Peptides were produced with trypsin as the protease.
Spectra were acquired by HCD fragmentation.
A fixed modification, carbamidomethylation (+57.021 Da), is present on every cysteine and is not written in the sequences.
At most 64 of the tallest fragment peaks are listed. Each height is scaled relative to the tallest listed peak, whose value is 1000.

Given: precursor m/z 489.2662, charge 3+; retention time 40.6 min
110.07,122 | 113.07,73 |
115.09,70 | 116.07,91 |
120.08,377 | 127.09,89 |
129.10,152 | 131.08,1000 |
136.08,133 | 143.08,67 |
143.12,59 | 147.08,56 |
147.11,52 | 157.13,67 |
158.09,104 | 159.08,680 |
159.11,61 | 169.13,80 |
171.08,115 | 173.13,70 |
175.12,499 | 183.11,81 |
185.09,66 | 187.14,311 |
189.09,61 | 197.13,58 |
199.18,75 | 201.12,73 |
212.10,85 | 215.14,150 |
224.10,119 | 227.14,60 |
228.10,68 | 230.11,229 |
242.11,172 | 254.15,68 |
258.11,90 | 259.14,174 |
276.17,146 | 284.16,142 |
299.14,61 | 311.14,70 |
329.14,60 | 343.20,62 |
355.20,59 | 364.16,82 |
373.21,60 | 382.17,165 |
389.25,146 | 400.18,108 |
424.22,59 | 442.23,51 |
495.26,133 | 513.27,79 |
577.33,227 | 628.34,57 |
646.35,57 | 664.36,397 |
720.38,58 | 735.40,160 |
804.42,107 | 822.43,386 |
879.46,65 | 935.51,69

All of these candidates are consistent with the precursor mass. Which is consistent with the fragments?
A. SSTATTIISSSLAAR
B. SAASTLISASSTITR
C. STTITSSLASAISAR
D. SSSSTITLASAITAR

Answer: B, SAASTLISASSTITR. Looking at matched b and y ions, we get 2 for A, 10 for B, 2 for C and 2 for D.

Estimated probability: 0.99
Fragment annotation: int(AA-CO) at 115.09, a2 at 131.08, int(AA) at 143.08, y1-NH3 at 158.09, b2 at 159.08, int(ST-H2O) at 171.08, int(IS-CO) at 173.13, y1 at 175.12, int(IS-H2O) at 183.11, int(TL-CO) at 187.14, int(ST) at 189.09, int(TL-H2O) at 197.13, int(IS) at 201.12, b3-H2O at 212.10, int(TL) at 215.14, b3 at 230.11, y2-NH3 at 259.14, y2 at 276.17, b4-H2O at 299.14, int(ASTL) at 373.21, y3 at 389.25, b5-H2O at 400.18, b6-H2O at 513.27, y5 at 577.33, y6-H2O at 646.35, y6 at 664.36, y7 at 735.40, y8-H2O at 804.42, y8 at 822.43, y9 at 935.51